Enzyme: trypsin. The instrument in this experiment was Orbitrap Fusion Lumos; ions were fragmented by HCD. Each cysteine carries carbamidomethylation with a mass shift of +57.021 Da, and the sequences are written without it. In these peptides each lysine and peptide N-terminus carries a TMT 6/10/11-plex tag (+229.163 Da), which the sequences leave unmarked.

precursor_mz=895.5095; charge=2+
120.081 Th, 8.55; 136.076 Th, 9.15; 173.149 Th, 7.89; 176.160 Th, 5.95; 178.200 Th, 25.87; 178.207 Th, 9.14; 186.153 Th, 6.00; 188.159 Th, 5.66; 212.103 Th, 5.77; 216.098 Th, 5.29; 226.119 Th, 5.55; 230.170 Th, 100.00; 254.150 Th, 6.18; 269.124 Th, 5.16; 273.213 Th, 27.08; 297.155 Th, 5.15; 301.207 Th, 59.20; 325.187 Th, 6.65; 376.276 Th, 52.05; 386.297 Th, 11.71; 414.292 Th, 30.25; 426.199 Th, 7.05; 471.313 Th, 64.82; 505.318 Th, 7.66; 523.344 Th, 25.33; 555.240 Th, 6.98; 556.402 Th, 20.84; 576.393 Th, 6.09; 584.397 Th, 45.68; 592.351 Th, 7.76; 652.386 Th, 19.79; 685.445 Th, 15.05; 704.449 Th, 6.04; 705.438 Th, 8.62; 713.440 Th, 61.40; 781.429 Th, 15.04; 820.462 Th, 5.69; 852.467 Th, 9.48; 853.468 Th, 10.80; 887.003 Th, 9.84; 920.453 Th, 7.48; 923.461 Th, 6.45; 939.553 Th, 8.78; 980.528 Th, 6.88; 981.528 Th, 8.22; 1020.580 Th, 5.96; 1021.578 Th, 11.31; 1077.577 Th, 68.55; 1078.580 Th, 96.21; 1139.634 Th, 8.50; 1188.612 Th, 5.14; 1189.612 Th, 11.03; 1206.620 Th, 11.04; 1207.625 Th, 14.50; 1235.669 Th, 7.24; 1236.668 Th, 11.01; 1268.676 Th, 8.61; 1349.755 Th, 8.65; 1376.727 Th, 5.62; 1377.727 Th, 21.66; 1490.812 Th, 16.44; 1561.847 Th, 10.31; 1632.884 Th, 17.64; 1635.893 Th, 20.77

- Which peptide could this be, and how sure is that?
  ALGIEPGAAEEFK
Assignment confidence: 0.99

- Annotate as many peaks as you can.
  y(1) at 376.276, y(2) at 523.344, y(3) at 652.386, y(4) at 781.429, y(5) at 852.467, y(7) at 980.528, y(8) at 1077.577, y(9) at 1206.620, y(11) at 1376.727, b(1) at 301.207, b(2) at 414.292, b(3) at 471.313, b(4) at 584.397, b(5) at 713.440, y(9)-H2O at 1188.612, a(1) at 273.213, a(2) at 386.297, a(4) at 556.402, a(5) at 685.445, parent-NH3++ at 887.003, internal PGA at 226.119, internal PGAA at 297.155, internal PGAAE at 426.199, internal PGAAEE at 555.240, immonium F at 120.081, whole tag at 230.170, y(7) iso1 at 981.528, y(9) iso1 at 1207.625

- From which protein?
  NAD-capped RNA hydrolase NUDT12 (Nudt12, Q9DCN1), residues 229 to 241.

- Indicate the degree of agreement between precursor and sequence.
  The error is +1.0 ppm, given a calculated m/z of 895.5086.

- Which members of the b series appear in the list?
  b1, b2, b3, b4 and b5.

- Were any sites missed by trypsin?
  The peptide contains none.